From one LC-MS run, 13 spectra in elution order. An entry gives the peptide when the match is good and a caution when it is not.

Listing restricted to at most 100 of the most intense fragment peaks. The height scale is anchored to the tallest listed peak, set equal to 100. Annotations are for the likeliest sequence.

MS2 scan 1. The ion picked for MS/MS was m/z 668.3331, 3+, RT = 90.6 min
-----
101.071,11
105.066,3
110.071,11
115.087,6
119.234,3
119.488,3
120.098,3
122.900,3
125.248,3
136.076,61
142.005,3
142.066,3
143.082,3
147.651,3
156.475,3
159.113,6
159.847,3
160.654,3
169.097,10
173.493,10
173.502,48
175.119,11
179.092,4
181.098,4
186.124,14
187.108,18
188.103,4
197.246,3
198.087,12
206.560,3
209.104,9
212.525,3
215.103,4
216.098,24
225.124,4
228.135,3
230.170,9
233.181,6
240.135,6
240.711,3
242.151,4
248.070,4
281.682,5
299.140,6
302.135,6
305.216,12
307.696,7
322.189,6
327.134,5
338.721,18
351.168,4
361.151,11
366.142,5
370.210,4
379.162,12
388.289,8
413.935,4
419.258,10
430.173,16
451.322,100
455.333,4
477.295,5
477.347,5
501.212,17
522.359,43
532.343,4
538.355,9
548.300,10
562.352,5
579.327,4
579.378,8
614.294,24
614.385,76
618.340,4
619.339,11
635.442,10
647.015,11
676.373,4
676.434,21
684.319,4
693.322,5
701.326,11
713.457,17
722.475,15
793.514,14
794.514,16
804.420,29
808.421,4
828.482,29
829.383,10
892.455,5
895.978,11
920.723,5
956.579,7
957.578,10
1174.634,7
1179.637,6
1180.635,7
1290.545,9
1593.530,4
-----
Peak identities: 451.322 (y1); 614.385 (y2); 307.696 (y2++); 713.457 (y3); 828.482 (y4); 430.173 (b3); 501.212 (b4); 614.294 (b5); 701.326 (b6); 351.168 (b6++); 829.383 (b7); 1290.545 (b11); 302.135 (internal SVD); 322.189 (internal HAL); 101.071 (immonium Q); 110.071 (immonium H); 136.076 (immonium Y); 305.216 (tag ion)
Best match: YEHALSQC(cam)SVDVYK(tmtpro)
P(correct): 99%
Backbone bonds with an ion: 9 of 13 | Order not fixed by the main ion series: Y1-H3, C8-V10

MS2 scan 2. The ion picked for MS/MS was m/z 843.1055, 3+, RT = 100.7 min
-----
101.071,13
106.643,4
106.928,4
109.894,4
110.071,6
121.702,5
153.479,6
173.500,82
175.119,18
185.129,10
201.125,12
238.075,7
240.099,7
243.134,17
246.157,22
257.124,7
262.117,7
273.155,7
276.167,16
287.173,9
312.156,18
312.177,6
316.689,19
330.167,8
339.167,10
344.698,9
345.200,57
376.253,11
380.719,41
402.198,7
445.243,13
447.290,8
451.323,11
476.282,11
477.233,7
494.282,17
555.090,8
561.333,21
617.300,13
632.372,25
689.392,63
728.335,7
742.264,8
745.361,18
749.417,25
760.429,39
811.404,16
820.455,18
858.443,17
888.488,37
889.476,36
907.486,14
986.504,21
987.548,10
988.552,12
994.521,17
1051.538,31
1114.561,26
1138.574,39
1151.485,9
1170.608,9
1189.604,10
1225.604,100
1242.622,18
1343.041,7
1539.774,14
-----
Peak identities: 175.119 (y1); 276.167 (y2); 476.282 (y4); 749.417 (y7); 820.455 (y8); 907.486 (y9); 994.521 (y10); 1051.538 (y11); 1138.574 (y12); 1225.604 (y13); 1539.774 (y17); 376.253 (b1); 447.290 (b2); 561.333 (b4); 632.372 (b5); 689.392 (b6); 760.429 (b7); 888.488 (b8); 987.548 (b9); 889.476 (y9-H2O); 445.243 (y9-H2O++); 811.404 (y18-NH3++); 201.125 (internal SI); 257.124 (internal GAQ); 101.071 (immonium Q); 988.552 (b9 isotope)
Best match: (tmtpro)-AAGGAGAQVGGSISSGSSASSVTVTR picked at isotope +1
P(correct): 80%
Other possibilities: (tmtpro)-AAGGAGAQ(deam)VGGSISSGSSASSVTVTR (prob. 10%)
Either deamidation, or the instrument picked a heavier isotope.

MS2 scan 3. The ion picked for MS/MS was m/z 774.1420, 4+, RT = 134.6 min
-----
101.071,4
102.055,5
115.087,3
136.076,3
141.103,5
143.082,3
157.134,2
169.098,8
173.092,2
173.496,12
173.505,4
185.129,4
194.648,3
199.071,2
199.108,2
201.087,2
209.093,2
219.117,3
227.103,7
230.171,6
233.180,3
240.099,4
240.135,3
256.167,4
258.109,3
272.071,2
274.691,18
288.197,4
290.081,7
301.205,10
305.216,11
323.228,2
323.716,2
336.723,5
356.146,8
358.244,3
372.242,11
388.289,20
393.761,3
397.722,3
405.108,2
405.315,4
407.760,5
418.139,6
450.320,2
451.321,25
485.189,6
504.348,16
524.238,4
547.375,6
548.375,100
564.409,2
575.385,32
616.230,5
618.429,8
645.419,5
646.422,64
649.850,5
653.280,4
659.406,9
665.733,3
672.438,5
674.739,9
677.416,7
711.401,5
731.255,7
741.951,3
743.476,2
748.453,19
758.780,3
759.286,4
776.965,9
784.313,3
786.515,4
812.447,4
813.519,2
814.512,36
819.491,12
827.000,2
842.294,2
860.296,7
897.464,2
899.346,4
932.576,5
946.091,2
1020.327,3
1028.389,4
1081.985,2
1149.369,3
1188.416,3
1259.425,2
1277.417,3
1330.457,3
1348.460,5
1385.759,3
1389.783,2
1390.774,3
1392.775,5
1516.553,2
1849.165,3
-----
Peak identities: 451.321 (y1); 548.375 (y2); 274.691 (y2++); 677.416 (y3); 748.453 (y4); 819.491 (y5); 932.576 (y6); 504.348 (b2); 575.385 (b3); 288.197 (b3++); 646.422 (b4); 323.716 (b4++); 743.476 (b5); 372.242 (b5++); 814.512 (b6); 407.760 (b6++); 649.850 (b10++); 659.406 (y3-H2O); 405.315 (a1); 618.429 (a4); 786.515 (a6); 115.087 (internal AA-CO); 141.103 (internal AP-CO); 143.082 (internal AA); 157.134 (internal AL-CO); 169.098 (internal AP); 173.092 (internal AE-CO); 185.129 (internal AL); 199.108 (internal PE-CO); 201.087 (internal AE); 209.093 (internal PE-H2O); 227.103 (internal PE); 240.099 (internal EQ-H2O); 240.135 (internal AAP); 256.167 (internal ALA); 258.109 (internal EQ); 272.071 (internal EC(cam)-H2O); 290.081 (internal EC(cam)); 356.146 (internal PEE); 405.108 (internal DEC(cam)); 418.139 (internal C(cam)EQ); 485.189 (internal PEEE); 524.238 (internal PAPEE); 616.230 (internal PEEEM); 653.280 (internal PAPEEE); 731.255 (internal PEEEMD); 101.071 (immonium Q); 102.055 (immonium E); 305.216 (tag ion)
Best match: K(tmtpro)AAAPAPEEEMDEC(cam)EQALAAEPK(tmtpro)
P(correct): 98%
Backbone bonds with an ion: 12 of 22 | Order not fixed by the main ion series: K1-A2, P7-E10, M11-A17

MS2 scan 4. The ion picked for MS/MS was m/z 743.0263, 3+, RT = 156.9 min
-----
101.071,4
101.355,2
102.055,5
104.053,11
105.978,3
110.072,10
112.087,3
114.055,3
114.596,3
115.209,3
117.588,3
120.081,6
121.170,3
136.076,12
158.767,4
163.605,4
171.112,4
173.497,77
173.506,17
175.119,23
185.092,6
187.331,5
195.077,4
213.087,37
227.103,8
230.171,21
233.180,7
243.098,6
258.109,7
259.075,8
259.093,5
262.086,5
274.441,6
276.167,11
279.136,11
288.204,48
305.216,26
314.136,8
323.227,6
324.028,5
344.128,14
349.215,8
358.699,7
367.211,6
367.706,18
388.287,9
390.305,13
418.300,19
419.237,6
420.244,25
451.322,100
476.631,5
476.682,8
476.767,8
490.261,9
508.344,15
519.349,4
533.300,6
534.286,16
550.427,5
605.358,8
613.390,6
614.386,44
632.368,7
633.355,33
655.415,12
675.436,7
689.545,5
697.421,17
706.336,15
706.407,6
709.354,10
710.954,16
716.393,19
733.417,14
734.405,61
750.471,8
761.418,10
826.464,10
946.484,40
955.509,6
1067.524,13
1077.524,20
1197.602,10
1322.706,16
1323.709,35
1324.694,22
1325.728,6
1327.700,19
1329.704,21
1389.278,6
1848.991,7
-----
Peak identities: 451.322 (y1); 614.386 (y2); 761.418 (y3); 420.244 (b1); 534.286 (b2); 633.355 (b3); 734.405 (b4); 946.484 (b6); 1077.524 (b7); 697.421 (y3-CH4SO); 826.464 (y4-CH4SO); 955.509 (y5-CH4SO); 716.393 (b4-H2O); 605.358 (a3); 706.407 (a4); 314.136 (internal TPD); 344.128 (internal PDM); 102.055 (immonium E); 104.053 (immonium M); 136.076 (immonium Y); 305.216 (tag ion)
Best match: (tmtpro)-N(deam)NVTPDMMEEM(ox)YK(tmtpro)
P(correct): 95%
Backbone bonds with an ion: 9 of 12 | Order not fixed by the main ion series: P5-D6, M8-E10

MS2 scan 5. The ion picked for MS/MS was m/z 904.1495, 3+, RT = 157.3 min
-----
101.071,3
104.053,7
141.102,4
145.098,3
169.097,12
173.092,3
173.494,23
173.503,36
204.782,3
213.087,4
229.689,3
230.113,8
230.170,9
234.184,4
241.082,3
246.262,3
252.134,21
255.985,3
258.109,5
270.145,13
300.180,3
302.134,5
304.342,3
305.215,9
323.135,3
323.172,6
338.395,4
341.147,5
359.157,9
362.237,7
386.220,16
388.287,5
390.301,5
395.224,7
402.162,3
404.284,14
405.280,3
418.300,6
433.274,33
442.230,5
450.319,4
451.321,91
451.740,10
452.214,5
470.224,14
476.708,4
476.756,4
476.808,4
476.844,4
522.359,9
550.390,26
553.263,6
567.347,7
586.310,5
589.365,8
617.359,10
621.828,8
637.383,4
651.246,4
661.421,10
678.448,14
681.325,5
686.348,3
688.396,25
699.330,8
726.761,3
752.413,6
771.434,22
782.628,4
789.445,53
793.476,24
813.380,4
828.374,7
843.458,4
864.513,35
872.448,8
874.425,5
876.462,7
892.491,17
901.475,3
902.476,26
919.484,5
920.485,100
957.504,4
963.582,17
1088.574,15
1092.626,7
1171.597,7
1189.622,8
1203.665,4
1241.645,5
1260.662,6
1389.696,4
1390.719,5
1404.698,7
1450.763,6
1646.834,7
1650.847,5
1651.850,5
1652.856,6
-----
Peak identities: 451.321 (y1); 550.390 (y2); 678.448 (y3); 793.476 (y4); 864.513 (y5); 963.582 (y6); 1092.626 (y7); 1450.763 (y10); 362.237 (b1); 433.274 (b2); 617.359 (b4); 688.396 (b5); 789.445 (b6); 920.485 (b7); 1088.574 (b9); 1189.622 (b10); 1260.662 (b11); 1389.696 (b12); 661.421 (y3-NH3); 1203.665 (y8-NH3); 771.434 (b6-H2O); 902.476 (b7-H2O); 405.280 (a2); 589.365 (a4); 892.491 (a7); 141.102 (internal AP-CO); 145.098 (internal AT-CO); 169.097 (internal AP); 173.092 (internal AT); 230.113 (internal TQ); 252.134 (internal PAT-H2O); 258.109 (internal QE); 270.145 (internal PAT); 302.134 (internal TAE); 341.147 (internal ETQ-H2O); 359.157 (internal ETQ); 470.224 (internal PATAE); 101.071 (immonium Q); 104.053 (immonium M); 305.215 (tag ion)
Best match: (tmtpro)-GAPSATMPATAETQEVADQVK(tmtpro)
P(correct): 99%
Backbone bonds with an ion: 17 of 20 | Termini: one end was not made by the enzyme | Order not fixed by the main ion series: P3-S4, P8-A9, T13-Q14

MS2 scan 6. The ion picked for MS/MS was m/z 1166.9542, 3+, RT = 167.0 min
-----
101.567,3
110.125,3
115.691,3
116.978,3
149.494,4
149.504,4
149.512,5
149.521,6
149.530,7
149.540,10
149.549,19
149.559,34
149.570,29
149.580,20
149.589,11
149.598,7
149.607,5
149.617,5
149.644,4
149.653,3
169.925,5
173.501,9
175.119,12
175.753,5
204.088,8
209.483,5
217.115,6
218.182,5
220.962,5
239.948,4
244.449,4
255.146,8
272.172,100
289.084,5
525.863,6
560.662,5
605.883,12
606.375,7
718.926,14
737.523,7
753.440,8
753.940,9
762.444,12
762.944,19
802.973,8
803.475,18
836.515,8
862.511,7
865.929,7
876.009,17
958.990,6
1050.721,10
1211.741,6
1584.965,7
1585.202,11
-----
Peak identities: 175.119 (y1); 272.172 (y2); 737.523 (b1); 1050.721 (b4); 525.863 (b4++); 605.883 (b5++); 718.926 (b7++); 762.444 (b8++); 876.009 (b10++); 255.146 (y2-NH3); 865.929 (y18-NH3++); 753.440 (b8-H2O++); 753.940 (b8-NH3++); 802.973 (b9-H2O++); 803.475 (b9-NH3++); 762.944 (b8++ isotope)
Best match: (tmtpro)-K(tmtpro)LTVC(cam)PESVQPLSSQSLSASSSTGADPR picked at isotope +1
P(correct): 90%
Backbone bonds with an ion: 8 of 27 | Order not fixed by the main ion series: L2-V4, P6-E7, V9-Q10, P11-D26

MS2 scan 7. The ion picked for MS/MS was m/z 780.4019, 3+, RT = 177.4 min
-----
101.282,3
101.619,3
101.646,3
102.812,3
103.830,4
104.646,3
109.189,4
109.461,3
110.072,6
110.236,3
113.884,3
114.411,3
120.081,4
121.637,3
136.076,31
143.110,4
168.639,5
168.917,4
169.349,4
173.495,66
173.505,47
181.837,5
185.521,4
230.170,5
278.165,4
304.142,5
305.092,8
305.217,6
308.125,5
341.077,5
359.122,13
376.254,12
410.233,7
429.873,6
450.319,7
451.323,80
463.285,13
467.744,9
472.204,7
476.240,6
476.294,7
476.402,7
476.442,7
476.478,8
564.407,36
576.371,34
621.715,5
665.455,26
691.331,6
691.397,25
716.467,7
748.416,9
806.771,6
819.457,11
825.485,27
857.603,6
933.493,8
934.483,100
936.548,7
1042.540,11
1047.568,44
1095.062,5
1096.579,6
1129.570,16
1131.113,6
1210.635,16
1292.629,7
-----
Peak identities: 451.323 (y1); 564.407 (y2); 665.455 (y3); 825.485 (y4); 1042.540 (y6); 1129.570 (y7); 1292.629 (y8); 376.254 (b1); 463.285 (b2); 576.371 (b3); 691.397 (b4); 748.416 (b5); 819.457 (b6); 934.483 (b7); 1047.568 (b8); 1210.635 (b9); 305.092 (internal SGC(cam)); 308.125 (internal YSG); 359.122 (internal N(deam)GAD); 136.076 (immonium Y); 305.217 (tag ion)
Best match: (tmtpro)-ASLN(deam)GADIYSGC(cam)C(cam)TLK(tmtpro)
P(correct): 99%
Backbone bonds with an ion: 14 of 15 | Order not fixed by the main ion series: G11-C12

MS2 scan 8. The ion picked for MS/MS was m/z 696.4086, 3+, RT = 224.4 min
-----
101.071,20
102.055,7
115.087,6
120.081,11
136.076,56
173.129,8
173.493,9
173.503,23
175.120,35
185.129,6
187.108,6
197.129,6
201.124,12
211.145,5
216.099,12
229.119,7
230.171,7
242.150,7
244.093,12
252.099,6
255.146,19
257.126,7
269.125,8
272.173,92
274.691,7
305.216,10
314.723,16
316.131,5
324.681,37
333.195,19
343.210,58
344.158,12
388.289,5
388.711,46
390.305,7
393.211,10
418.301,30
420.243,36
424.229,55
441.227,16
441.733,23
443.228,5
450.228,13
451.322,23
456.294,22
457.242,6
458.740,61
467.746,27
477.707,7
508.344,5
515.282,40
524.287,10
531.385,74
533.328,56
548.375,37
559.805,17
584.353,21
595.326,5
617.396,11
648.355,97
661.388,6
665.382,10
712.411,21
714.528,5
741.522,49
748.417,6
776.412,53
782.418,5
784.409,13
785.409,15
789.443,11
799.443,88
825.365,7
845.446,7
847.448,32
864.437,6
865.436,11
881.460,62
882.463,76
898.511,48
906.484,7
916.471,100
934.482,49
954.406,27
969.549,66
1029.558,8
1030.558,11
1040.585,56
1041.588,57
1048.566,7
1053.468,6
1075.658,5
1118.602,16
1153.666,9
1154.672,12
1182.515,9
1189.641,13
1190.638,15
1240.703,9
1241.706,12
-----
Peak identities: none made
Best match: no reliable match

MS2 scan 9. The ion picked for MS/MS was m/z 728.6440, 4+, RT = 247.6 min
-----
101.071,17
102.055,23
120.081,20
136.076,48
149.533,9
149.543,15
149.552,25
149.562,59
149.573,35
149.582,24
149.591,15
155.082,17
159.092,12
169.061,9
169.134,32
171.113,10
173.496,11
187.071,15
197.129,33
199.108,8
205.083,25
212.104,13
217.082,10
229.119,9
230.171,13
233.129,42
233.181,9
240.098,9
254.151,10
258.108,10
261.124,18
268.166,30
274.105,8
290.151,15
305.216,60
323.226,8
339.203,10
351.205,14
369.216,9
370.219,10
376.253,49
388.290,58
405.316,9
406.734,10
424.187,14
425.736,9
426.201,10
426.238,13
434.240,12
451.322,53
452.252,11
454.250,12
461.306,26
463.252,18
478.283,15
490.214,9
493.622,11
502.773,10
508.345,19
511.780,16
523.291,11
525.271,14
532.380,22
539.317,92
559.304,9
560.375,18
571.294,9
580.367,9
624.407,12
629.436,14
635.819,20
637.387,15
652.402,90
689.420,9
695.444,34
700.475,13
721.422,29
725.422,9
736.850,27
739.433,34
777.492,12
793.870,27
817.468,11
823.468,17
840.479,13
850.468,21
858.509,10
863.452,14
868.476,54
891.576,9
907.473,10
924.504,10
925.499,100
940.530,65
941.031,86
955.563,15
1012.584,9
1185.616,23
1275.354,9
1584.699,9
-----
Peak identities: 205.083 (y2); 490.214 (y5); 376.253 (b1); 539.317 (b2); 652.402 (b3); 739.433 (b4); 868.476 (b5); 925.499 (b6); 1185.616 (b8); 940.530 (b11++); 187.071 (y2-H2O); 721.422 (b4-H2O); 850.468 (b5-H2O); 624.407 (a3); 840.479 (a5); 240.098 (internal EGA-H2O); 258.108 (internal EGA); 268.166 (internal PVA); 274.105 (internal SEG); 369.216 (internal PVAT); 424.187 (internal PYY); 426.201 (internal YYV); 629.436 (internal VK(tmtpro)P); 695.444 (internal YVK(tmtpro)); 700.475 (internal K(tmtpro)PVA); 858.509 (internal YYVK(tmtpro)); 955.563 (internal PYYVK(tmtpro)); 102.055 (immonium E); 136.076 (immonium Y); 305.216 (tag ion); 941.031 (b11++ isotope)
Best match: (tmtpro)-AYLSEGPYYVK(tmtpro)PVATTAVEGAD picked at isotope +2
P(correct): 90%
Backbone bonds with an ion: 10 of 21 | Order not fixed by the main ion series: P7-Y8, Y9-K11, P12-A17, V18-G20, A21-D22

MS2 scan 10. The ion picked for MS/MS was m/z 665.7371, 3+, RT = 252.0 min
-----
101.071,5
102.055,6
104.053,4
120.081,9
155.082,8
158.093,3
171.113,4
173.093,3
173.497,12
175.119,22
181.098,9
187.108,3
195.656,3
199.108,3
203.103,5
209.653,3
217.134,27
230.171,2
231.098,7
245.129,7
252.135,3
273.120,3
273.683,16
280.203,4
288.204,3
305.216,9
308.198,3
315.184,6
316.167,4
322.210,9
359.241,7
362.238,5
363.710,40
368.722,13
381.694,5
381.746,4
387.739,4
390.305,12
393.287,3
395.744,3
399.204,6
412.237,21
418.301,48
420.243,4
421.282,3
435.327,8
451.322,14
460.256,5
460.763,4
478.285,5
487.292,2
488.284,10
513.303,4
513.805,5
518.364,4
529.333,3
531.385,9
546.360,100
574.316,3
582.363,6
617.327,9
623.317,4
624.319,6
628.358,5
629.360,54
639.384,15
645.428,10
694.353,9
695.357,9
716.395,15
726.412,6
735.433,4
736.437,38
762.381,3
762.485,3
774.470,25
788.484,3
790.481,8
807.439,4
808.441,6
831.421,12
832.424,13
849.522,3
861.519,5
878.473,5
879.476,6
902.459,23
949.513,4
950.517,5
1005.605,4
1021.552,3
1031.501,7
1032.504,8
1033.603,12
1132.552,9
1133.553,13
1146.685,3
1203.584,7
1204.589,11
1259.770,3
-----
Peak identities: 451.322 (y1); 582.363 (y2); 639.384 (y3); 736.437 (y4); 368.722 (y4++); 849.522 (y5); 362.238 (b1); 629.360 (b4); 726.412 (b5); 1033.603 (b8); 1146.685 (b9); 1259.770 (b10); 1005.605 (a8); 104.053 (immonium M); 305.216 (tag ion)
Best match: (tmtpro)-GPP(ox)GPPPLILPGMK(tmtpro)
P(correct): 70%

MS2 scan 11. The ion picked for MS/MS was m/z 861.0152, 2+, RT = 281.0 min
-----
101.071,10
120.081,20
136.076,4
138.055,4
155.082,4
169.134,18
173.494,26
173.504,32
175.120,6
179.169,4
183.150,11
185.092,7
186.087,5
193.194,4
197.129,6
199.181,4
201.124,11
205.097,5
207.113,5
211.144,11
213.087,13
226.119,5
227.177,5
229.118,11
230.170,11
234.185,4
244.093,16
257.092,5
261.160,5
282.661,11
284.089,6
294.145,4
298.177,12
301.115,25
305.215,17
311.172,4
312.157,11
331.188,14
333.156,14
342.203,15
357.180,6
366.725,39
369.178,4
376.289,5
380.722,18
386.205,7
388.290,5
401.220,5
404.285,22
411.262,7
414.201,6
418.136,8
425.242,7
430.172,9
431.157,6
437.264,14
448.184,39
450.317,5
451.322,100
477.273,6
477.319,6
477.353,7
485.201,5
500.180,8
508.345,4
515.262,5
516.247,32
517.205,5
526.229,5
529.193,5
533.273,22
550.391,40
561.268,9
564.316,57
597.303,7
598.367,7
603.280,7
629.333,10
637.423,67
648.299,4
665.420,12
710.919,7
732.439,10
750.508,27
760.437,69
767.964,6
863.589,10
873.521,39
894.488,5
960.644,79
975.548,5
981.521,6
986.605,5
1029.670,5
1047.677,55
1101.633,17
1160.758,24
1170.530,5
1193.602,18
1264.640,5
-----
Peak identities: 451.322 (y1); 550.391 (y2); 637.423 (y3); 750.508 (y4); 863.589 (y5); 960.644 (y6); 1047.677 (y7); 1160.758 (y8); 205.097 (b2); 333.156 (b3); 448.184 (b4); 561.268 (b5); 1029.670 (y7-H2O); 430.172 (b4-H2O); 431.157 (b4-NH3); 533.273 (a5); 298.177 (internal ISP); 301.115 (internal GQD); 342.203 (internal DII); 357.180 (internal QDI); 411.262 (internal IISP); 414.201 (internal GQDI); 101.071 (immonium Q); 120.081 (immonium F); 305.215 (tag ion)
Best match: FGQDIISPLLSVK(tmtpro)
P(correct): 99%
Backbone bonds with an ion: 11 of 12 | Order not fixed by the main ion series: F1-G2

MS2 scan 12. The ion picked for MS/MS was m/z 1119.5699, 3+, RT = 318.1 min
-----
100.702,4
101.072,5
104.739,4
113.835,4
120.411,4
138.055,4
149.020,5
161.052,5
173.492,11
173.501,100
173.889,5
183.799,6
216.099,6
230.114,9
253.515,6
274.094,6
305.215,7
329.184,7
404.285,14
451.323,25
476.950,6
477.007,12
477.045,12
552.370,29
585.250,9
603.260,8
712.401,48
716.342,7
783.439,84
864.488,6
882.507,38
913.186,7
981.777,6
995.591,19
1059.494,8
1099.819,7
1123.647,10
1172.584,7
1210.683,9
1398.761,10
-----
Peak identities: 451.323 (y1); 552.370 (y2); 712.401 (y3); 783.439 (y4); 882.507 (y5); 995.591 (y6); 1123.647 (y7); 1210.683 (y8); 1398.761 (y10); 603.260 (b6); 1059.494 (b10); 1172.584 (b11); 864.488 (y5-H2O); 585.250 (b6-H2O); 216.099 (internal SQ); 230.114 (internal QT); 329.184 (internal TQV); 101.072 (immonium Q); 305.215 (tag ion)
Best match: TEDSGLQTQVIAAATQC(cam)ALSTSQLVAC(cam)TK(tmtpro)
P(correct): 90%
Backbone bonds with an ion: 12 of 28 | Order not fixed by the main ion series: T1-L6, Q7-V10, A12-L19, S20-T21

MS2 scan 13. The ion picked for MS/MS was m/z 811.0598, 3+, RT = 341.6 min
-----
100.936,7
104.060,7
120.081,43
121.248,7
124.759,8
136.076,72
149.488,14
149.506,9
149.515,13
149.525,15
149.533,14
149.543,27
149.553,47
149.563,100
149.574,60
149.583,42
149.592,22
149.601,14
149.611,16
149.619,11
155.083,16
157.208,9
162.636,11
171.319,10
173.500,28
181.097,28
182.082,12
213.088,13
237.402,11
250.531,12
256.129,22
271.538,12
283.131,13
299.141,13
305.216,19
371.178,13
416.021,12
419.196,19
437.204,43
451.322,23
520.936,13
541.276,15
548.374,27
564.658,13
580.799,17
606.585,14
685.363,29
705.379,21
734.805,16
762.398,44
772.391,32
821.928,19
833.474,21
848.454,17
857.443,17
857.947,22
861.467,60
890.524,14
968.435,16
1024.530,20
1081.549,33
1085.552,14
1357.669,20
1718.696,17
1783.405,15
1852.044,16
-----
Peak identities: 182.082 (y1); 283.131 (y2); 437.204 (y4); 705.379 (b4); 762.398 (b5); 861.467 (b6); 1024.530 (b7); 1081.549 (b8); 1357.669 (b10); 419.196 (y4-H2O); 833.474 (a6); 256.129 (internal PGT); 120.081 (immonium F); 136.076 (immonium Y); 305.216 (tag ion)
Best match: (tmtpro)-DLGDGVYGFEYYPTIPGTY
P(correct): 99%
Backbone bonds with an ion: 9 of 18 | Termini: one end was not made by the enzyme | Order not fixed by the main ion series: D1-D4, F9-E10, Y11-I15, P16-G17

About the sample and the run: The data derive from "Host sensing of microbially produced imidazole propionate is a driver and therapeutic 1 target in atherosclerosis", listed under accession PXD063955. Taxonomy: Mus musculus. The protease used was trypsin. The fragmentation method was HCD, and the measurements were made on Orbitrap Fusion.